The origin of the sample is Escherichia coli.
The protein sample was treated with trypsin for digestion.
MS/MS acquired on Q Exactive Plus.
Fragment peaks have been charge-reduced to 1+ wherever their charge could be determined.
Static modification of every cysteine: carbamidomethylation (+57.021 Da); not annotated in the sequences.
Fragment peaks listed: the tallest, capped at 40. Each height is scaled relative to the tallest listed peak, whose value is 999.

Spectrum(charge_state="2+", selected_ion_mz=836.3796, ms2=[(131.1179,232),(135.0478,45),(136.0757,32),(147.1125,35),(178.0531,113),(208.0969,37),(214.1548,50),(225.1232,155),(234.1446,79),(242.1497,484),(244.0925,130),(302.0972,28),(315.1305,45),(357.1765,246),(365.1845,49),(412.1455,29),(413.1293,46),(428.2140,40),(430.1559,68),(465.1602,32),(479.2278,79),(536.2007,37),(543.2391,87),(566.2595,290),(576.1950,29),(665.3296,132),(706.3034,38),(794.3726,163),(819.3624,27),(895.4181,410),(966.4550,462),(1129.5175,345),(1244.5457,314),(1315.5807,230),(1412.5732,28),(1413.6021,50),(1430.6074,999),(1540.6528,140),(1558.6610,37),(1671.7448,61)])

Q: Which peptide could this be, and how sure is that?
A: IQDADYATEVSNMSK
Confidence in the match: 99%

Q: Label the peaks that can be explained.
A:
m/z 136.0757: Imm-Y
m/z 147.1125: y1
m/z 214.1548: a2
m/z 225.1232: b2-NH3
m/z 234.1446: y2
m/z 242.1497: b2
m/z 244.0925: internal QD
m/z 302.0972: internal DAD
m/z 315.1305: internal QDA
m/z 357.1765: b3
m/z 365.1845: y3
m/z 428.2140: b4
m/z 430.1559: internal QDAD
m/z 465.1602: internal DADY
m/z 479.2278: y4
m/z 543.2391: b5
m/z 566.2595: y5
m/z 665.3296: y6
m/z 706.3034: b6
m/z 794.3726: y7
m/z 895.4181: y8
m/z 966.4550: y9
m/z 1129.5175: y10
m/z 1244.5457: y11
m/z 1315.5807: y12
m/z 1430.6074: y13
m/z 1540.6528: y14-H2O
m/z 1558.6610: y14
m/z 1671.7448: parent

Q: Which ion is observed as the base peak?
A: m/z 1430.6074, ion y13, the last 13 residues (DADYATEVSNMSK), charge 1+.

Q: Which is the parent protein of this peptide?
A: Flagellin (fliC, P04949), residues 456 to 470.

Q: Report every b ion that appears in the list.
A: b2, b3, b4, b5 and b6.

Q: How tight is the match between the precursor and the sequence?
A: Error -0.7 ppm vs. calculated m/z 836.3802.